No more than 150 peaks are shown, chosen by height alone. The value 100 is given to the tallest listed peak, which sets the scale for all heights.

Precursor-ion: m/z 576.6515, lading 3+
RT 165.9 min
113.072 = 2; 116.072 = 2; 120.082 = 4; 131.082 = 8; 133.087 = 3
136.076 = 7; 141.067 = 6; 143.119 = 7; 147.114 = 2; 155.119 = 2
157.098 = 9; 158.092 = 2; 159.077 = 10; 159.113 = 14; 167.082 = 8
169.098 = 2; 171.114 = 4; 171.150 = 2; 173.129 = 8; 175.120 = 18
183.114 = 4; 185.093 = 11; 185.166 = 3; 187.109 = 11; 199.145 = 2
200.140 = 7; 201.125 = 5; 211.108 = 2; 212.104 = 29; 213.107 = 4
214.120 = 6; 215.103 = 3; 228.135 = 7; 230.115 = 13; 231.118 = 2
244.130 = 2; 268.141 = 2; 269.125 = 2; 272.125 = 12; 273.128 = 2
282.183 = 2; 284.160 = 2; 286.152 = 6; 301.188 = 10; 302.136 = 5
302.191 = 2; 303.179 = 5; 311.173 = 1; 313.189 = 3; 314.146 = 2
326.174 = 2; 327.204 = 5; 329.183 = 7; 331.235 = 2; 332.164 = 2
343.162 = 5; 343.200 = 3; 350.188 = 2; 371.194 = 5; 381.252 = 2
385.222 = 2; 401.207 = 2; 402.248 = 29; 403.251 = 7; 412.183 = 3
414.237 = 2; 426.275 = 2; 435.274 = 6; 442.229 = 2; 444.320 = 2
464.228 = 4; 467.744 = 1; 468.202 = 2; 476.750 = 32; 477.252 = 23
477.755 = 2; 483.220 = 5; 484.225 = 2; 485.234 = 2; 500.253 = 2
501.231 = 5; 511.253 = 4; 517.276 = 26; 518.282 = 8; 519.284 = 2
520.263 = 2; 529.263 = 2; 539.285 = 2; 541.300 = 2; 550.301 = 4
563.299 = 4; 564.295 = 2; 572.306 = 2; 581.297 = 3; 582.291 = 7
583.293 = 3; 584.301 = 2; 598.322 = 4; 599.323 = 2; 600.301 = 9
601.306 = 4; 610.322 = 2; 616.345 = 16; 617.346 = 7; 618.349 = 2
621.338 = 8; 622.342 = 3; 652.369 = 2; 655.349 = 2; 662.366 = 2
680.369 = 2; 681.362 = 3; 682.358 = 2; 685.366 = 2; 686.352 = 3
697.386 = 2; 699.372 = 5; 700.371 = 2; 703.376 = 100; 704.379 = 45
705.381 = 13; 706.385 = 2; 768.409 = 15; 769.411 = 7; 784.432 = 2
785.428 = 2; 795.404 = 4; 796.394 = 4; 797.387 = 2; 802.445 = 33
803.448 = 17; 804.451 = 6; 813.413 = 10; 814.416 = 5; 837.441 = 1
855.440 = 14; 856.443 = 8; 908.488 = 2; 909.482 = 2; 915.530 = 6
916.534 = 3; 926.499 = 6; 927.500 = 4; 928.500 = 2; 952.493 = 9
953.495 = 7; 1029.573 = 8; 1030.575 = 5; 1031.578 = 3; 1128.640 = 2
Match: ASAVGDVVNLVSVDVQR
Reliability: 0.99
Precursor error: +6.5 ppm
Share of listed intensity explained: 70%
Cleavages seen: 14 of 16
Source protein: ATP-binding cassette sub-family C member 6 (ABCC6, O95255)
Protein positions: 403-419
Neutral mass: 1726.933 Da
Order taken from the database: A1-S2, G5-D6
Labelled peaks: 703.376 y6; 704.379 y6 M+1; 802.445 y7; 212.104 b3-18; 402.248 y3; 517.276 y4; 175.120 y1; 803.448 y7 M+1; 616.345 y5; 159.113 int(VS-28); 230.115 b3; 705.381 y6 M+2; 272.125 int(VGD); 187.109 int(VS); 301.188 a4; 159.077 b2; 813.413 b9; 600.301 b7; 157.098 int(VG); 131.082 a2; 518.282 y4 M+1; 1029.573 y9; 200.140 int(NL-28); 143.119 int(AV-28); 403.251 y3 M+1; 582.291 b7-18; 228.135 int(NL); 617.346 y5 M+1; 329.183 b4; 141.067 b2-18; 214.120 int(VN); 926.499 b10; 286.152 y2-17; 804.451 y7 M+2; 915.530 y8; 814.416 b9 M+1; 371.194 int(VGDV); 483.220 b6-18; 1030.575 y9 M+1; 303.179 y2; 327.204 int(VNL); 302.136 int(SVD); 343.162 int(DVQ); 501.231 b6; 699.372 b8; 171.114 int(AV); 796.394 b9-17; 213.107 b3-18 M+1; 601.306 b7 M+1; 927.500 b10 M+1; 795.404 b9-18; 215.103 int(DV); 916.534 y8 M+1; 681.362 b8-18; 313.189 int(VVN); 1031.578 y9 M+2; 583.293 b7-18 M+1; 686.352 y6-17; 158.092 y1-17; 199.145 int(VV); 442.229 int(VDVQ); 426.275 int(VVNL); 700.371 b8 M+1; 500.253 y4-17; 302.191 a4 M+1; 401.207 int(VSVD); 519.284 y4 M+2; 685.366 y6-18; 908.488 b10-18; 385.222 y3-17; 584.301 b7-18 M+2; 572.306 a7; 231.118 b3 M+1; 784.432 y7-18; 1128.640 y10; 618.349 y5 M+2; 414.237 int(NLVS); 928.500 b10 M+2; 484.225 b6-18 M+1; 706.385 y6 M+3; 273.128 int(VGD) M+1; 171.150 int(VV-28); 169.098 int(VS-18); 311.173 b4-18

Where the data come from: The sample was taken from Homo sapiens. The digest was prepared with trypsin. Fragmentation technique: HCD.